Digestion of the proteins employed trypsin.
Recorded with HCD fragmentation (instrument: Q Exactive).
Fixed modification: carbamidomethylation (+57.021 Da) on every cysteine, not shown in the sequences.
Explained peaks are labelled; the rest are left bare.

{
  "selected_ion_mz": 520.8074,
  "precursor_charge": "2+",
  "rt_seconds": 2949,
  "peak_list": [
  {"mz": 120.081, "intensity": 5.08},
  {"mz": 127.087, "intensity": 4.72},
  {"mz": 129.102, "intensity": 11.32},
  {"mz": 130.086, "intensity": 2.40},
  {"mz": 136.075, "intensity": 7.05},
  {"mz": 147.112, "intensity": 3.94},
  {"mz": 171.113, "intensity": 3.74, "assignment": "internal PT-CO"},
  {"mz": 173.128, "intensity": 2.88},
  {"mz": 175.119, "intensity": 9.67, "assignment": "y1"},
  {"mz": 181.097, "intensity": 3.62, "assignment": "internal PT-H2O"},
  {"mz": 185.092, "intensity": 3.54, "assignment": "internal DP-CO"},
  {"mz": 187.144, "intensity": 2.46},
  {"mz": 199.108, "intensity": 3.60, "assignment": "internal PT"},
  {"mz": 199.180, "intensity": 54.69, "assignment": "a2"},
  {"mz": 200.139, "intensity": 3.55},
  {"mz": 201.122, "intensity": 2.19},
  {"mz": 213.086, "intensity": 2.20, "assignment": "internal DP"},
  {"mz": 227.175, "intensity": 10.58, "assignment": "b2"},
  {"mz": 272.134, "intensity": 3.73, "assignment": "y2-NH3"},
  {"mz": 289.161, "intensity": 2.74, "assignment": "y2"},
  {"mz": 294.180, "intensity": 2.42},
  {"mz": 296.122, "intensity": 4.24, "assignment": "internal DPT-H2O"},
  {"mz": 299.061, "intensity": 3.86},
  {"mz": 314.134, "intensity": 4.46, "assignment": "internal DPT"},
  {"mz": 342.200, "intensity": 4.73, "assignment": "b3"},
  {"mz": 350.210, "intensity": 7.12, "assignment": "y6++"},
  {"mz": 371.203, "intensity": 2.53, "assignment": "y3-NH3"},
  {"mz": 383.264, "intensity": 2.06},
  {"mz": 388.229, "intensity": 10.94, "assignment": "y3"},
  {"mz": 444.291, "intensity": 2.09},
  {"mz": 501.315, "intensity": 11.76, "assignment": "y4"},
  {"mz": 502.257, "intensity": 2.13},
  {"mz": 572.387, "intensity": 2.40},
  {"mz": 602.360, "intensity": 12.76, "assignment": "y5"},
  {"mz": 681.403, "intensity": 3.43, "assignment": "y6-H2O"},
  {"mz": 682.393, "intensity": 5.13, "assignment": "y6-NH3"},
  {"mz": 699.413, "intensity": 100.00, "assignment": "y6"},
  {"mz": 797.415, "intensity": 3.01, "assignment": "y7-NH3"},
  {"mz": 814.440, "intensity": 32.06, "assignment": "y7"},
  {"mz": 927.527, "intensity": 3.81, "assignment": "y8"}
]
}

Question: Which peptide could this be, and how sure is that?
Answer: IIDPTIVNR 0.99

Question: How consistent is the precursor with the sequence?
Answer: The calculated m/z is 520.8086, so the error is -2.3 ppm.

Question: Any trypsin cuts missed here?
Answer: Zero.

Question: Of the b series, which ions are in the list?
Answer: b2 and b3.

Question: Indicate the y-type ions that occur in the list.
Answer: y1, y2, y3, y4, y5, y6, y7 and y8.